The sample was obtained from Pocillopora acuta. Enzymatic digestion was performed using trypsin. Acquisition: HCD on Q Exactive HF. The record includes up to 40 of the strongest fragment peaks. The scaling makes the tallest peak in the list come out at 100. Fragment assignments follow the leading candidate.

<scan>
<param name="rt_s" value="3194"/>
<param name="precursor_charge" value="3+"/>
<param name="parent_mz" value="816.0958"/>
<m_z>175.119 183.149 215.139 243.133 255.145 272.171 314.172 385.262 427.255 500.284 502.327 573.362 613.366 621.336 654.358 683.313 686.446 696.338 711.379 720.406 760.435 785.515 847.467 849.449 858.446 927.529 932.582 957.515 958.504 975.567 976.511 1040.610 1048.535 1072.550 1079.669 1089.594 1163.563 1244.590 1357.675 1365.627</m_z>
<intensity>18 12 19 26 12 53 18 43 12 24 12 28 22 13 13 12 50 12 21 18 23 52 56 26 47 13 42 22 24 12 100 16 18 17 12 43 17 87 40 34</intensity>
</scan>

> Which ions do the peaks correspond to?
y1 at 175.119, y2 at 272.171, y4 at 500.284, y5 at 613.366, y6 at 760.435, y7 at 847.467, y8 at 976.511, y9 at 1089.594, b6 at 654.358, b7 at 711.379, b8 at 858.446, b9 at 957.515, b10 at 1072.550, b12 at 1244.590, b13 at 1357.675, y2-NH3 at 255.145, y8-H2O at 958.504, internal IE-CO at 215.139, internal IE at 243.133

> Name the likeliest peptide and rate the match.
RVEPATGFVDGDLIESFLDLPR - confident

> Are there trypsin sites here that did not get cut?
1 (after R1).

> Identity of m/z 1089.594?
Identity of m/z 1089.594: y9 - the last 9 residues (IESFLDLPR), charge 1+.

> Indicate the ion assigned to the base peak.
You are looking at y8 at m/z 976.511, which corresponds to the last 8 residues (ESFLDLPR), charge 1+.

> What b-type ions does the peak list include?
b6, b7, b8, b9, b10, b12 and b13.